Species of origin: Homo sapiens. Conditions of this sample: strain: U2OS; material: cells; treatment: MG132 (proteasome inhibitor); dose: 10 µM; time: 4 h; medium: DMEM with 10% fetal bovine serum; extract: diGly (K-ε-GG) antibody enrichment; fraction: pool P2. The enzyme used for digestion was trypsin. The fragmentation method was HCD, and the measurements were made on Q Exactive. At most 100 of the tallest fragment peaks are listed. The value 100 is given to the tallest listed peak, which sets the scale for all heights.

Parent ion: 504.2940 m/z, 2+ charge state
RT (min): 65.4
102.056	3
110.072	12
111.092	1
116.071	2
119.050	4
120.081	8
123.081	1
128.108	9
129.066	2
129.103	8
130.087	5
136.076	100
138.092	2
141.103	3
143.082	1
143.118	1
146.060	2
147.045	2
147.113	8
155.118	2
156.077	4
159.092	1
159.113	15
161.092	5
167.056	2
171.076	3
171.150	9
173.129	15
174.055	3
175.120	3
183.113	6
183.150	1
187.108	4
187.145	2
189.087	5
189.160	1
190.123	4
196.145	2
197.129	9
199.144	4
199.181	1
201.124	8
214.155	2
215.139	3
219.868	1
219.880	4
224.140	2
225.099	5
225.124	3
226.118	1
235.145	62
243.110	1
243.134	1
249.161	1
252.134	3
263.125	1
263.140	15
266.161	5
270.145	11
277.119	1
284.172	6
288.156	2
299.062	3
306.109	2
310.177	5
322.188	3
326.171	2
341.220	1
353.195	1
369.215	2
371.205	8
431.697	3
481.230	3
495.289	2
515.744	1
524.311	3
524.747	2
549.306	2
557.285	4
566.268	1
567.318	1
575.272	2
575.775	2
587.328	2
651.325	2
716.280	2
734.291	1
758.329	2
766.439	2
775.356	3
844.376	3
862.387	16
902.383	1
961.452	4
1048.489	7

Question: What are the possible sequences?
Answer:
#1 QIEITIYK (95%)

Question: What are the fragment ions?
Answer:
mz,ion
102.056,E immonium
129.103,y1-H2O
130.087,y1-NH3
136.076,Y immonium
147.113,y1
214.155,a2
224.140,b2-H2O
225.124,b2-NH3
310.177,y2
495.289,p-H2O^2+
524.311,y4
567.318,b5-H2O
766.439,y6

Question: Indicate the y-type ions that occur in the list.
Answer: y1, y2, y4 and y6.

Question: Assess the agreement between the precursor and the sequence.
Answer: We calculate m/z 504.2922, so the error is +3.5 ppm.